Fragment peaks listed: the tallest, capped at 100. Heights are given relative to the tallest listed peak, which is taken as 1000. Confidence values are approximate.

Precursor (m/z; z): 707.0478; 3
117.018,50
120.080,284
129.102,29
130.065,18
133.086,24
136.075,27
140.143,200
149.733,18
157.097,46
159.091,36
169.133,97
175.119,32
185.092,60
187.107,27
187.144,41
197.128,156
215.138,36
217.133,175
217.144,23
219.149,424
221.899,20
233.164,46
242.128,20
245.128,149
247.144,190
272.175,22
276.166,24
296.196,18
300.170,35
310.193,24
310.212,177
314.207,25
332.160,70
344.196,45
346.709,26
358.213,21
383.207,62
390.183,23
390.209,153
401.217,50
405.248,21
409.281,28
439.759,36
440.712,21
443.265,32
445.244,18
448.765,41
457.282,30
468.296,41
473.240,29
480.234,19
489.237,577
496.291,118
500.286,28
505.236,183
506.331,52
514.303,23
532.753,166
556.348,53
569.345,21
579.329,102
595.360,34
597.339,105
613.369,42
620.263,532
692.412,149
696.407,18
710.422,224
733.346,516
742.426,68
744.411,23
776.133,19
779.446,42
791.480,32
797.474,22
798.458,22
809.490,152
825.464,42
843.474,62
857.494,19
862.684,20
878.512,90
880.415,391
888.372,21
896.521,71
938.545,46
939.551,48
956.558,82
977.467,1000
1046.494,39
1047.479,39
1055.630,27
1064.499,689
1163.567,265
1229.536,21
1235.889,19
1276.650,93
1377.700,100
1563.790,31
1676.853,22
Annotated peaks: imm. F at 120.080 | internal SP-CO at 157.097 | imm. W at 159.091 | internal PV-CO at 169.133 | y(1) at 175.119 | internal SP at 185.092 | internal VS at 187.107 | internal TL-CO at 187.144 | internal PV at 197.128 | internal TL at 215.138 | internal FP-CO at 217.133 | a(2) at 219.149 | internal FP at 245.128 | b(2) at 247.144 | internal LW-CO at 272.175 | y(2) at 276.166 | internal TLV-H2O at 296.196 | internal LW at 300.170 | internal PVL at 310.212 | internal TLV at 314.207 | internal SPF at 332.160 | b(3) at 344.196 | internal PFI at 358.213 | internal LWT-H2O at 383.207 | y(3) at 390.209 | internal LWT at 401.217 | y(7)++ at 440.712 | b(4) at 443.265 | internal SPFI at 445.244 | internal FPVL at 457.282 | internal PFID at 473.240 | y(8)-H2O++ at 480.234 | y(8)++ at 489.237 | internal PVLW at 496.291 | internal VLWT at 500.286 | y(4) at 505.236 | internal LWTL at 514.303 | y(9)++ at 532.753 | b(5) at 556.348 | internal PVLWT at 597.339 | y(5) at 620.263 | internal PVLWTL at 710.422 | y(6) at 733.346 | b(6) at 742.426 | b(7)-H2O at 825.464 | b(7) at 843.474 | y(7) at 880.415 | b(8)-H2O at 938.545 | b(8)-H2O M+1 at 939.551 | b(8) at 956.558 | y(8) at 977.467 | y(9)-H2O at 1046.494 | y(9)-NH3 at 1047.479 | b(9) at 1055.630 | y(9) at 1064.499 | y(10) at 1163.567 | y(11) at 1276.650 | y(12) at 1377.700 | y(13) at 1563.790 | y(14) at 1676.853
Suggested sequence: VFPVLWTLVSPFIDDNTR - 99%
PTMs: none
Elemental formula: C101H151N23O27
Precursor mass error: +3.1 ppm
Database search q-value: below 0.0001
From protein: SEC14-like protein 1 (SEC14L1, Q92503)
Protein's organism: Homo sapiens
Order taken from the database: V1-F2

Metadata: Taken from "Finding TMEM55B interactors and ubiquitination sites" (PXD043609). Organism of origin: Homo sapiens. Sample conditions: strain: U2OS; material: cells; genotype: overexpression of TMEM55B-GFP; extract: GFP immunoprecipitation, gel bands. Proteins were cut into peptides with trypsin. Recorded with HCD fragmentation (instrument: Orbitrap Fusion Lumos).